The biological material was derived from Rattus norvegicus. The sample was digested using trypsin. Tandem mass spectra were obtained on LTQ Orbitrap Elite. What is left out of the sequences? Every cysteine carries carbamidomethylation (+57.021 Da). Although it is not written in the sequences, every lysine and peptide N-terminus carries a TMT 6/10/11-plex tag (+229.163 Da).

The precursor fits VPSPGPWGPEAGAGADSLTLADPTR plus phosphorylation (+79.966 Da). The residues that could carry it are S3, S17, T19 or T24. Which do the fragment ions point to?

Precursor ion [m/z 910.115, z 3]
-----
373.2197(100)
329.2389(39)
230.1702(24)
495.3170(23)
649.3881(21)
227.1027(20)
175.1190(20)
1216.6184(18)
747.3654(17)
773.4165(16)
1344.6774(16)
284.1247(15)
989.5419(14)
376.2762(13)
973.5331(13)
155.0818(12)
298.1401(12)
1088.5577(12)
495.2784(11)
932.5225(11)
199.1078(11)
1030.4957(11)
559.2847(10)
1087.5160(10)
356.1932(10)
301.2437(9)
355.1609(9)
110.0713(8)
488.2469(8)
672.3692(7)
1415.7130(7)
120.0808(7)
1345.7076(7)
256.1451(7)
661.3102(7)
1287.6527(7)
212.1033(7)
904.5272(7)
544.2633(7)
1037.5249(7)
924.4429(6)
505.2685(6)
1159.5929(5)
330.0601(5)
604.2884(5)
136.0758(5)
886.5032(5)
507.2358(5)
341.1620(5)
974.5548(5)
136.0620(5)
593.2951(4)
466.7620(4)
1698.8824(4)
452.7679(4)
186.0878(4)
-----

The signal assigned to b5+ at 747.3654, y12+ at 1216.6184 and y14+ at 1344.6774 is compatible with S3 and not with S17. The modification must be on S3, not on T19, to fit b5+ at 747.3654, y7+ at 773.4165 and y12+ at 1216.6184. y3+ at 373.2197, b5+ at 747.3654 and y12+ at 1216.6184: consistent with S3, not with T24. S3 bears the modification, and the peptide is VPS[+79.9663]PGPWGPEAGAGADSLTLADPTR.

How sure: 0.99
Fragment assignments: 155.0818 internal-PG; 175.1190 y1+; 186.0878 internal-GAG; 199.1078 internal-PT; 227.1027 internal-PE; 230.1702 cleaved tag; 284.1247 internal-GPE; 298.1401 internal-PEA; 301.2437 a1+; 329.2389 b1+; 341.1620 internal-GPW; 355.1609 internal-GPEA; 356.1932 y3-NH3+; 373.2197 y3+; 488.2469 y4+; 495.3170 b3-H3PO4+; 559.2847 y5+; 593.2951 b3+; 649.3881 b5-H3PO4+; 672.3692 y6+; 747.3654 b5+; 773.4165 y7+; 886.5032 y8+; 932.5225 b7-H3PO4+; 973.5331 y9+; 989.5419 b8-H3PO4+; 1030.4957 b7+; 1087.5160 b8+; 1088.5577 y10+; 1159.5929 y11+; 1216.6184 y12+; 1287.6527 y13+; 1344.6774 y14+; 1415.7130 y15+